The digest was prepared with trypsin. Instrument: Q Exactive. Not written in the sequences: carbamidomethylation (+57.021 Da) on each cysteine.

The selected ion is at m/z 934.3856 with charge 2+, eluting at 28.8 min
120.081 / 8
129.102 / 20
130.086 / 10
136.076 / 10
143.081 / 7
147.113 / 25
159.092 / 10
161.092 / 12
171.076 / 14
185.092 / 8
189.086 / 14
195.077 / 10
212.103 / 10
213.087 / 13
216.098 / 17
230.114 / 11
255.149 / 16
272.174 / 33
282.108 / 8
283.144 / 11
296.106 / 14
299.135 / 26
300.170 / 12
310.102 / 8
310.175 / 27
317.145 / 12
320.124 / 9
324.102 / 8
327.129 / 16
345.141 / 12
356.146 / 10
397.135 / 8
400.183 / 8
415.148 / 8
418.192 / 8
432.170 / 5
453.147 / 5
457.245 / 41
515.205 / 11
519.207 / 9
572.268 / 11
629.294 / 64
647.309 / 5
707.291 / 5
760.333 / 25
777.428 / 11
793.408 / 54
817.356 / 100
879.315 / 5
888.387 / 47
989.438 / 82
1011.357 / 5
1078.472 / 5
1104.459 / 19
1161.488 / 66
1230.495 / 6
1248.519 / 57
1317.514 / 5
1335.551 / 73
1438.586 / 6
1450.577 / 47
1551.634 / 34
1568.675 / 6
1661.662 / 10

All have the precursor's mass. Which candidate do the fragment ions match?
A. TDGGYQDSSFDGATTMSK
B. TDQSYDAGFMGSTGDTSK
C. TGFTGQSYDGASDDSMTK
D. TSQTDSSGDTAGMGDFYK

D: TSQTDSSGDTAGMGDFYK. Matched b and y ions stand at 1 for A, 3 for B, 1 for C and 19 for D.

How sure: almost certain
Identified fragments:
120.08 F immonium
129.10 y1-18
130.09 y1-17
136.08 Y immonium
147.11 y1
161.09 a2
171.08 b2-18
189.09 b2
212.10 int QT-18
216.10 int SQ
230.11 int QT
299.14 b3-18
310.18 y2
317.15 b3
320.12 int GDF
327.13 int QTD-18
345.14 int QTD
400.18 b4-18
418.19 b4
432.17 int SQTD
457.25 y3
515.21 b5-18
572.27 y4
629.29 y5
707.29 b7
760.33 y6
817.36 y7
888.39 y8
989.44 y9
1104.46 y10
1161.49 y11
1230.50 y12-18
1248.52 y12
1335.55 y13
1450.58 y14
1551.63 y15
1661.66 y16-18